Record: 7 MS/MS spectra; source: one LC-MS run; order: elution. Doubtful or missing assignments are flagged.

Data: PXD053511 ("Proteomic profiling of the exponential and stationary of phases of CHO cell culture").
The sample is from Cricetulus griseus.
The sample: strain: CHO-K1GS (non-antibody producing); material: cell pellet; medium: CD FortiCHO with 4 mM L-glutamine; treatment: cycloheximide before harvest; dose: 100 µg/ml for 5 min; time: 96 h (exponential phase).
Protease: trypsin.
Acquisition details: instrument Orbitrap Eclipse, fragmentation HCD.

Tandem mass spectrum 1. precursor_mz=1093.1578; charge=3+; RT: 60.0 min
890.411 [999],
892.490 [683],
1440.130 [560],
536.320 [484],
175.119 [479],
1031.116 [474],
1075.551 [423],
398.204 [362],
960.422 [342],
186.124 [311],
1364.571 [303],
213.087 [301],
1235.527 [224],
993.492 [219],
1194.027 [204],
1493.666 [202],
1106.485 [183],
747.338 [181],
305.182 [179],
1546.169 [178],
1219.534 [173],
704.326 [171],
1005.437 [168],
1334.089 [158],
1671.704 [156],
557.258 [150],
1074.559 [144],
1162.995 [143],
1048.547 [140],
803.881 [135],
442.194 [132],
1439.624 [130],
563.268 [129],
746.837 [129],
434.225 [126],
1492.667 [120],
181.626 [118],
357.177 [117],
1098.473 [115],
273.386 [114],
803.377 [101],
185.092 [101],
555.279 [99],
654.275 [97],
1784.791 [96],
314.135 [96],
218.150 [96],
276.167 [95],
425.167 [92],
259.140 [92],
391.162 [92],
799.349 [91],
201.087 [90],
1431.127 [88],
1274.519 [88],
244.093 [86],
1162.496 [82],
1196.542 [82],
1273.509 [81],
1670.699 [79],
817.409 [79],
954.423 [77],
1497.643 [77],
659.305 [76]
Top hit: GKPDPDTQIEDTEEDIKEETDPTEEESAK isolated at M+2 - 0.98
Formula: C134H211N33O62
Annotated peaks:
186.124,b2+
218.150,y2+
305.182,y3+
314.135,int PDT
398.204,b4+
425.167,int PDPD
434.225,y4+
442.194,int PDTQ
555.279,int PDTQI
563.268,y5+
654.275,int PDPDTQ
746.837,y13++
747.338,y13++ iso1
803.377,y14++
803.881,y14++ iso1
890.411,y8+
1005.437,y9+
1106.485,y10+
1162.496,y20++
1162.995,y20++ iso1
1196.542,b11+
1235.527,y11+
1364.571,y12+
1431.127,y25-NH3++
1439.624,y25++
1440.130,y25++ iso1
1492.667,y13+
1493.666,y13+ iso1
1670.699,b15+
1671.704,b15+ iso1

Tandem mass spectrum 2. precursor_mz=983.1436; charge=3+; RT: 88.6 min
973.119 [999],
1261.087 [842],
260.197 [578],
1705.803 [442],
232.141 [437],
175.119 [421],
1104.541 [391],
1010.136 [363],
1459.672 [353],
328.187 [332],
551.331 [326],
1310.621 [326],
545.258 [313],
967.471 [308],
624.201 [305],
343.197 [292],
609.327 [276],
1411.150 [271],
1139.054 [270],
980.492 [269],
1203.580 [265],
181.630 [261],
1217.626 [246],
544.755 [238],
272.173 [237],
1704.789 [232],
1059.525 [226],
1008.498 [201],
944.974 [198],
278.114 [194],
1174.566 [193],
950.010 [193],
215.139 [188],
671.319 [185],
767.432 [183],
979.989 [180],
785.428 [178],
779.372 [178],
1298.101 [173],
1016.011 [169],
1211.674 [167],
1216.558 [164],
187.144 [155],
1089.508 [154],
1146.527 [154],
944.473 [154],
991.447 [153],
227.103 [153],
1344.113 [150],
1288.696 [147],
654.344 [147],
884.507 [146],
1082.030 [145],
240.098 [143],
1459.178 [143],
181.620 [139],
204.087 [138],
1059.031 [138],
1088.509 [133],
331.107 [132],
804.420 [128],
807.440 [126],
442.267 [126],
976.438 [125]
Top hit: VDLVDEN[+0.9840]FTELRGEIAGPPDTPYEGGR - 0.25
Annotated peaks:
175.119,y1+
232.141,y2+
328.187,b3+
544.755,y10++
545.258,y10++ iso1
671.319,b6+
779.372,y7+
991.447,y9+
1088.509,y10+
1089.508,y10+ iso1
1139.054,y21++
1203.580,y22++
1216.558,y12+
1261.087,y23++
1310.621,y24++

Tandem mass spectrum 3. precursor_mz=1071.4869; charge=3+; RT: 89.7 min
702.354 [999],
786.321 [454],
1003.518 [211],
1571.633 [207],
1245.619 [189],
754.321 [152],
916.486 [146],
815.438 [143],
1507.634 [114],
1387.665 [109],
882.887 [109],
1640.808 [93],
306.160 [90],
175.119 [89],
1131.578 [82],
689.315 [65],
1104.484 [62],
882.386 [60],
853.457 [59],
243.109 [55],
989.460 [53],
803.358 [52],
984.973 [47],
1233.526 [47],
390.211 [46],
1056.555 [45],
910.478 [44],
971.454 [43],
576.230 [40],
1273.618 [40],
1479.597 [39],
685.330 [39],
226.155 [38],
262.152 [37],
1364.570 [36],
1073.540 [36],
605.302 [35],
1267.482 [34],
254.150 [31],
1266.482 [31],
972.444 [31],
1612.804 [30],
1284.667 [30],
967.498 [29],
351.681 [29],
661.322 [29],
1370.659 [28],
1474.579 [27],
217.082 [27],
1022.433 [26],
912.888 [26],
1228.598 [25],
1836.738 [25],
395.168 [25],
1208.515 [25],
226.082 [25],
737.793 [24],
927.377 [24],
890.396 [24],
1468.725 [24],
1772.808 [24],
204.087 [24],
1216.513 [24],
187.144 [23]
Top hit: TPDDFLNSVDEMDTGDTINQSTLPSQQSR isolated at M+1 - 0.98
Formula: C131H207N37O55S
Annotated peaks:
175.119,y1+
217.082,int DT
243.109,int NQ
262.152,y2+
351.681,y6++
390.211,y3+
576.230,b5+
605.302,y5+
661.322,a6+
685.330,y6-NH3+
689.315,b6+
702.354,y6+
803.358,b7+
815.438,y7+
890.396,b8+
916.486,y8+
971.454,b9-H2O+
989.460,b9+
1003.518,y9+
1104.484,b10+
1131.578,y10+
1216.513,b11-NH3+
1228.598,y11-NH3+
1233.526,b11+
1245.619,y11+
1364.570,b12+
1479.597,b13+

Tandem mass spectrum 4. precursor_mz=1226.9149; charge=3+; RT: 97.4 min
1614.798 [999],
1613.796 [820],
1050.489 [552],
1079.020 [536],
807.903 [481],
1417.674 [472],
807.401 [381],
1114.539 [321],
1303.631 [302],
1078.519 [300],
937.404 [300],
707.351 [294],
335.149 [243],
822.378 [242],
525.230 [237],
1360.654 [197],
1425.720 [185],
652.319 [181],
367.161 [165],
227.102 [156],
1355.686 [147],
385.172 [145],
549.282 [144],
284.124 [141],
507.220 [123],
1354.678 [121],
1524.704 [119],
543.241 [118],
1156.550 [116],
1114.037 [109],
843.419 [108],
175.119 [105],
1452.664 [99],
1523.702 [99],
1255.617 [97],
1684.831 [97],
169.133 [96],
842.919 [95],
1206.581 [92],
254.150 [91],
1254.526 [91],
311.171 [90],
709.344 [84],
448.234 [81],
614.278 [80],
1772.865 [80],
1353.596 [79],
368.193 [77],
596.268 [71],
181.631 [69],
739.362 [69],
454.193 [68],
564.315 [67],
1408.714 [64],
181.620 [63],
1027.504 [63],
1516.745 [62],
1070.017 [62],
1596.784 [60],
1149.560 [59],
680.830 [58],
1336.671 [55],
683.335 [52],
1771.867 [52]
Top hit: LAS[+79.9663]PSGSTSSGLEVVAPEGTSAPVGGPGVLDDSATIC[+57.0215]R - 0.55; or LASPSGS[+79.9663]TSSGLEVVAPEGTSAPVGGPGVLDDSATIC[+57.0215]R - 0.10; or LASPS[+79.9663]GSTSSGLEVVAPEGTSAPVGGPGVLDDSATIC[+57.0215]R - 0.10; or LASPSGSTSS[+79.9663]GLEVVAPEGTSAPVGGPGVLDDSATIC[+57.0215]R - 0.10
The site of the modification is ambiguous.
Annotated peaks for the leading candidate:
175.119,y1+
227.102,int PE
254.150,b3-H3PO4+
284.124,int PEG
311.171,int PVGG
335.149,y2+
385.172,int PEGT
448.234,y3+
543.241,int PEGTSA
549.282,y4+
652.319,y12++
680.830,y13++
683.335,b8-H3PO4+
707.351,y6+
709.344,y14++
807.401,y16++
807.903,y16++ iso1
822.378,y7+
842.919,y17++
843.419,y17++ iso1
937.404,y8+
1027.504,b12-H3PO4+
1050.489,y9+
1078.519,y22++
1079.020,y22++ iso1
1114.037,y23++
1149.560,y10+
1156.550,b13-H3PO4+
1206.581,y11+
1254.526,b13+
1255.617,b14-H3PO4+
1303.631,y12+
1353.596,b14+
1354.678,b15-H3PO4+
1355.686,b15-H3PO4+ iso1
1360.654,y13+
1417.674,y14+
1425.720,b16-H3PO4+
1452.664,b15+
1516.745,y15+
1523.702,b16+
1524.704,b16+ iso1
1613.796,y16+
1614.798,y16+ iso1
1684.831,y17+
1771.867,y18+
1772.865,y18+ iso1

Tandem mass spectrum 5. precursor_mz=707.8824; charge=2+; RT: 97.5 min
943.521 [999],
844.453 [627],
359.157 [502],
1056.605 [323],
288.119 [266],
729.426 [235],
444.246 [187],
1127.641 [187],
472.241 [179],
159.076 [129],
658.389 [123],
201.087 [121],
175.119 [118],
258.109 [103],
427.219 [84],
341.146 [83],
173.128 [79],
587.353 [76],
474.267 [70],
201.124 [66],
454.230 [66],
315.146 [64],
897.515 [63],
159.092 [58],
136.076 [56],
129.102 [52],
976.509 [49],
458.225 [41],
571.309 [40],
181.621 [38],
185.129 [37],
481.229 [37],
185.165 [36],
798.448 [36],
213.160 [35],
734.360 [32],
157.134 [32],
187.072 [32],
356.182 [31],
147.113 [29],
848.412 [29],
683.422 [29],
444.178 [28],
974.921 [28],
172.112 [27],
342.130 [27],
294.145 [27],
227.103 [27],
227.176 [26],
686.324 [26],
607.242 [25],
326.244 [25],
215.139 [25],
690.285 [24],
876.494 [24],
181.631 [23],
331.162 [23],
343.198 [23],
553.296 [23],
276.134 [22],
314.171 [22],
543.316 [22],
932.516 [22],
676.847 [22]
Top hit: TGEAIVDAALS[+27.9949]ALR - 0.85
Formula: C60H103N17O22 | Precursor mass error: +2.7 ppm
Annotated peaks:
157.134,int AI-CO
159.076,b2+
175.119,y1+
185.129,int AI
185.165,int IV-CO
187.072,int GE
201.087,int EA
213.160,int IV
258.109,int GEA
288.119,b3+
314.171,int EAI
331.162,a4+
341.146,b4-H2O+
359.157,b4+
444.246,a5+
454.230,b5-H2O+
472.241,b5+
474.267,y4+
543.316,a6+
553.296,b6-H2O+
571.309,b6+
587.353,y5+
658.389,y6+
729.426,y7+
844.453,y8+
943.521,y9+
1056.605,y10+
1127.641,y11+

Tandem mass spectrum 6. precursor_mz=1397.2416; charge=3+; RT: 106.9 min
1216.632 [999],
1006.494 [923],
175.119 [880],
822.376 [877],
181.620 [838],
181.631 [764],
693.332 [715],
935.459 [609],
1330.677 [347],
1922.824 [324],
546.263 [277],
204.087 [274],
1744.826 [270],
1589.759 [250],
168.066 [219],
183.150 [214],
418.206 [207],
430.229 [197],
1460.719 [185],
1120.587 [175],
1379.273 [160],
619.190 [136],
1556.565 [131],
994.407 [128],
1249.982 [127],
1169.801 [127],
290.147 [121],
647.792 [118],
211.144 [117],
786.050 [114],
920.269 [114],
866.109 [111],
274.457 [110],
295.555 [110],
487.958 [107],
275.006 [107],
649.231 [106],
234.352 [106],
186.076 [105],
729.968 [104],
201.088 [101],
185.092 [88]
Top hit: NTSAQDDEMGC[+57.0215]TWGMGEDAVEDEAEEN[+0.9840]PIALEFQQDR isolated at M+1 - 0.50; or NTSAQDDEMGC[+57.0215]TWGMGEDAVEDEAEENPIALEFQQDR isolated at M+2 - 0.20; or N[+0.9840]TSAQDDEMGC[+57.0215]TWGMGEDAVEDEAEENPIALEFQQDR isolated at M+1 - 0.10; or NTSAQ[+0.9840]DDEMGC[+57.0215]TWGMGEDAVEDEAEENPIALEFQQDR isolated at M+1 - 0.05
A deamidated peptide is hard to tell from a heavier isotope of the unmodified one.
Annotated peaks for the leading candidate:
175.119,y1+
183.150,int PI-CO
201.088,int EA
211.144,int PI
290.147,y2+
418.206,y3+
546.263,y4+
693.332,y5+
822.376,y6+
935.459,y7+
1006.494,y8+
1216.632,y10+
1589.759,y13+

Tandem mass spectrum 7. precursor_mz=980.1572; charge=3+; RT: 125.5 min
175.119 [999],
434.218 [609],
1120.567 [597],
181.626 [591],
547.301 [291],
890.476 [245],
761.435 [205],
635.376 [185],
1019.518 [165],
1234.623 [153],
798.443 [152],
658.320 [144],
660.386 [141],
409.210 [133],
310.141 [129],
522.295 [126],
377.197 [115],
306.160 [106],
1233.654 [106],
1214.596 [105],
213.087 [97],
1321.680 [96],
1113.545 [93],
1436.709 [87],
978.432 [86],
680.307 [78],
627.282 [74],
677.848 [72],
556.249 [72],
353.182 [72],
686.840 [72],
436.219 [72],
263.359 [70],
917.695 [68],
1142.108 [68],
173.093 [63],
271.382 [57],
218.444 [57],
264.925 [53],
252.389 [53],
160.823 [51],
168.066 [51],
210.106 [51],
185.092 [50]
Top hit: DPPVILYDEATSSLDSITEETILGAMR isolated at M+2 - 0.99
Formula: C127H206N30O47S
Annotated peaks:
173.093,int AT
175.119,y1+
185.092,a2+
213.087,b2+
306.160,y2+
310.141,b3+
377.197,y3+
409.210,b4+
434.218,y4+
522.295,b5+
547.301,y5+
635.376,b6+
660.386,y6+
761.435,y7+
798.443,b7+
890.476,y8+
1019.518,y9+
1113.545,b10+
1120.567,y10+
1214.596,b11+
1233.654,y11+